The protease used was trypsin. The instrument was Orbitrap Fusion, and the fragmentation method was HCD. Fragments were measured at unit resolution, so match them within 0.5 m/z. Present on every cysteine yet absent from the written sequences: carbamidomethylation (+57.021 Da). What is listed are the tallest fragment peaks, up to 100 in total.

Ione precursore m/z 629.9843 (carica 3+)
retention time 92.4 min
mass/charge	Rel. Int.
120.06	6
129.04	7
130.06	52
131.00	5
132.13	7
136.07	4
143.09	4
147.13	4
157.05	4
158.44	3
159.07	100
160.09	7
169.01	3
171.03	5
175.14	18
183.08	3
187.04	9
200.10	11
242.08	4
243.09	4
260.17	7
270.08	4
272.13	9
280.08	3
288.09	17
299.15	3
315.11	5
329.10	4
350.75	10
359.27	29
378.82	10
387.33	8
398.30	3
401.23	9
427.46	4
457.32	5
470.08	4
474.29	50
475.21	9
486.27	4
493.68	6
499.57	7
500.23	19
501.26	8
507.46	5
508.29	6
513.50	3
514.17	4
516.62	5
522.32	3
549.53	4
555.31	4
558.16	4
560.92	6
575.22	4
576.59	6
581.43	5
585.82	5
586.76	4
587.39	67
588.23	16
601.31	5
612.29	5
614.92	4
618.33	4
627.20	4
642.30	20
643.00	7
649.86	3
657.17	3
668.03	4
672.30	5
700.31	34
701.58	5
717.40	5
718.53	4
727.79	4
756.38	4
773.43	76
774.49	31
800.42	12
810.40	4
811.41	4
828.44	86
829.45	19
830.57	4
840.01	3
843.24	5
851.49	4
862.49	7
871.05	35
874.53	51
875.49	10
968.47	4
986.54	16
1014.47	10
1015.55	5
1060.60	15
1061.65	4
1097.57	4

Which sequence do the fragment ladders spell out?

From precursor m/z 629.9843 and charge 3+, the neutral mass comes to 1886.931 Da.

Reading from the C-terminal end, the y series starts at water plus a proton (19.018):
y1 175.14: +156.12 = R
y2 288.09: +112.95 = L/I
y3 359.27: +71.18 = A
y4 474.29: +115.02 = D
y5 587.39: +113.10 = L/I
y6 773.43: +186.04 = W
y7 874.53: +101.10 = T
y8 1060.60: +186.07 = W
From: last y ion; to: whole peptide (MH+); difference: 827.34 = an open gap

The b-ion series, read from the N-terminus, with a start of 1.007 (one proton):
b2 272.13: +271.12 = a gap (could be D + R, in either order)
b3 401.23: +129.10 = E
b4 500.23: +99.00 = V
b6 700.31: +200.08 = a gap (could be A + E, or L/I + S, or T + V, in either order)
b7 828.44: +128.13 = K/Q
b8 1014.47: +186.03 = W

Putting the steps together: (271.12 Da)EV(200.08 Da)(K/Q)WTWLDALR. This is not a full sequence. L is written for L/I.

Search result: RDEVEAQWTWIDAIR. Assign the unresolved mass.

Gap 271.12 -> RD (271.128)
Gap 200.08 -> EA (200.080)
Peptide mass: 1886.928 Da (calculated).

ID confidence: confident, 99%
Peak identities: imm(W) at 159.07, y1 at 175.14, b2 at 272.13, y2 at 288.09, b6²⁺ at 350.75, y3 at 359.27, b3 at 401.23, y4 at 474.29, y4 iso1 at 475.21, b4 at 500.23, b4 iso1 at 501.26, y5 at 587.39, y5 iso1 at 588.23, b5-NH3 at 612.29, b10-H2O²⁺ at 642.30, b6 at 700.31, y6 at 773.43, y6 iso1 at 774.49, b7-H2O at 810.40, b7 at 828.44, b7 iso1 at 829.45, y7 at 874.53, y7 iso1 at 875.49, b8 at 1014.47, b8 iso1 at 1015.55, y8 at 1060.60, y8 iso1 at 1061.65, b9-H2O at 1097.57